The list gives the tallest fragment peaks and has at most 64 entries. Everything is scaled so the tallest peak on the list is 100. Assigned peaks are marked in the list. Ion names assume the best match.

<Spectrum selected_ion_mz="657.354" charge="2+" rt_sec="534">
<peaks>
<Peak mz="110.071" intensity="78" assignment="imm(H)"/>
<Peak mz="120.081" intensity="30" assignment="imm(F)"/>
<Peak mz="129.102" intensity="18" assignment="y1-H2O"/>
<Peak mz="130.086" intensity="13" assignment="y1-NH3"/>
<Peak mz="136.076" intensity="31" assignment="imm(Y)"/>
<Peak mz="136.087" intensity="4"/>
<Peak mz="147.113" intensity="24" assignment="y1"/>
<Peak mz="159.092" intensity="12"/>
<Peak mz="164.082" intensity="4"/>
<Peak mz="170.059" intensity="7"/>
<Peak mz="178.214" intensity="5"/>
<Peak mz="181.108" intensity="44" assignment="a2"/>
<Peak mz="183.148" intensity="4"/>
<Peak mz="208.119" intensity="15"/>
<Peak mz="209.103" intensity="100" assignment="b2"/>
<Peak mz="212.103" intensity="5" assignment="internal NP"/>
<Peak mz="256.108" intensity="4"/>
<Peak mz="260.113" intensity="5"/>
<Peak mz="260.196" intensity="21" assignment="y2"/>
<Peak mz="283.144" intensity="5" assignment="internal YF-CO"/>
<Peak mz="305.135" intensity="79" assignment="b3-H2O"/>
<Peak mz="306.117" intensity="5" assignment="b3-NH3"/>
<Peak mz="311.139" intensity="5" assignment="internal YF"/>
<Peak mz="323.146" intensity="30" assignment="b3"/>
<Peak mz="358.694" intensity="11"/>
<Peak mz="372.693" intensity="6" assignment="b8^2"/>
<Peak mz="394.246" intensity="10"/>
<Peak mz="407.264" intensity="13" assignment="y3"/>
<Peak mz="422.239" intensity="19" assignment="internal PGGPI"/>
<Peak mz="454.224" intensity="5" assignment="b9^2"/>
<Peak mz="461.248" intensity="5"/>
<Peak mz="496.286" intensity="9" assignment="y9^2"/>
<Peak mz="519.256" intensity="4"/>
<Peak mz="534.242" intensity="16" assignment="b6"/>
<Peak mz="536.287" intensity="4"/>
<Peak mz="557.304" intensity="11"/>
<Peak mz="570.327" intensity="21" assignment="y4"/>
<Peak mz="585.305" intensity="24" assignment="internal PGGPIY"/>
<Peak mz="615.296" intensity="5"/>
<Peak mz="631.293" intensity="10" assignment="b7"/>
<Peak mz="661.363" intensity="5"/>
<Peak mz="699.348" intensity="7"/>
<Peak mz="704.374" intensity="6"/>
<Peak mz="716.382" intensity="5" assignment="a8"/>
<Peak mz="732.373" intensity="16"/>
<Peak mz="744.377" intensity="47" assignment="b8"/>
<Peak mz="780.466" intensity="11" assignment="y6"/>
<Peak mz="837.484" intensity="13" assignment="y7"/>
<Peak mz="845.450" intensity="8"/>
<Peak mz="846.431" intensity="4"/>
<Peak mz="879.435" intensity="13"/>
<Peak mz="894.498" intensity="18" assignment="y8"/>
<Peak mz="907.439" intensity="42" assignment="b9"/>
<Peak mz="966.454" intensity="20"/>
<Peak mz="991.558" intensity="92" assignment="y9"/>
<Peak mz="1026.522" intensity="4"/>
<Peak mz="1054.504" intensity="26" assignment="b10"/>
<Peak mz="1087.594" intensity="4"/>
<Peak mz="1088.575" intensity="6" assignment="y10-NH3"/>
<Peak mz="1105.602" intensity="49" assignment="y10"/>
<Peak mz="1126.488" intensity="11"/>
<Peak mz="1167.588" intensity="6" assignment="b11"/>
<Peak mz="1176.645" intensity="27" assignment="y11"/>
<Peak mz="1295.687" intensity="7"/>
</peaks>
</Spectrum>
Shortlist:
- HANPGGPIYFLK (confidence 0.99)
Modified residues: none; Calculated mass: 1312.6928 Da; Intensity explained: 82%

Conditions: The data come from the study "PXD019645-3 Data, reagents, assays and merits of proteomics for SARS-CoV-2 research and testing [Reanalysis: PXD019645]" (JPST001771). The study provides deep proteomes of cell line models used in SARS-CoV-2 research (Calu-3, Caco-2, ACE2-transfected A549, Vero E6) and follows proteome changes upon SARS-CoV-2 infection of Vero E6 cells. It also builds spectral libraries for DIA and PRM assays of viral proteins. Experimental condition: material: cells. Proteins were digested with trypsin. Which instrument? Orbitrap Fusion Lumos.